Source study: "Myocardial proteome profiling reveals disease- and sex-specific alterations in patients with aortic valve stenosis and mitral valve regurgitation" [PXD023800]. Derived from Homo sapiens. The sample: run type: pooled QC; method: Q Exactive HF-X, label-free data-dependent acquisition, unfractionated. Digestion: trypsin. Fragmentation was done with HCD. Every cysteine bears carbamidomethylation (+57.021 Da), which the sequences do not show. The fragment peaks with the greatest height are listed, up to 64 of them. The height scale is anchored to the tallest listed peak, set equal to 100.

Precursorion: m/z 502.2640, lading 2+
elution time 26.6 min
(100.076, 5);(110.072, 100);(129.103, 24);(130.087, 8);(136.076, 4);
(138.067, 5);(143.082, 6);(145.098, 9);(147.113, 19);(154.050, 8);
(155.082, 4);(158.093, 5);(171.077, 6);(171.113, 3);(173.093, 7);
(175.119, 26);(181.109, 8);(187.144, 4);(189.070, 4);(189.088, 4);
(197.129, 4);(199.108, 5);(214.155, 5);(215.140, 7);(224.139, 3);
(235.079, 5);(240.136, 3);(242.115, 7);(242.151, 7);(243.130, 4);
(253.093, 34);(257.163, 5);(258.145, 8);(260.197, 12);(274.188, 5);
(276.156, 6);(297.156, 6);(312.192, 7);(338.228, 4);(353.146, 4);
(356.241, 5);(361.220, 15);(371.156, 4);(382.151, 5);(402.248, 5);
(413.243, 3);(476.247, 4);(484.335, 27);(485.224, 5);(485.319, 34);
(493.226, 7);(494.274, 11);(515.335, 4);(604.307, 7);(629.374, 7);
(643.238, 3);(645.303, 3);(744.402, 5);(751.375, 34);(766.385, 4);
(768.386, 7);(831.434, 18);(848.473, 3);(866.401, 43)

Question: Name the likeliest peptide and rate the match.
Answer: ATSDNLQVR
Match probability: 99%
Other possibilities: none

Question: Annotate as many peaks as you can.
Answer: y1 at 175.119; y2 at 274.188; y3 at 402.248; y4 at 515.335; y5 at 629.374; y6 at 744.402; y7 at 831.434; b2 at 173.093; y1-NH3 at 158.093; y2-NH3 at 257.163; b2-H2O at 155.082; b3-H2O at 242.115; a2 at 145.098
Looks chimeric with: HDFQDSVR (2+, m/z 502.23): b2 at 253.093; y3 at 361.220; y4 at 476.247; y5 at 604.307; y6 at 751.375; y7 at 866.401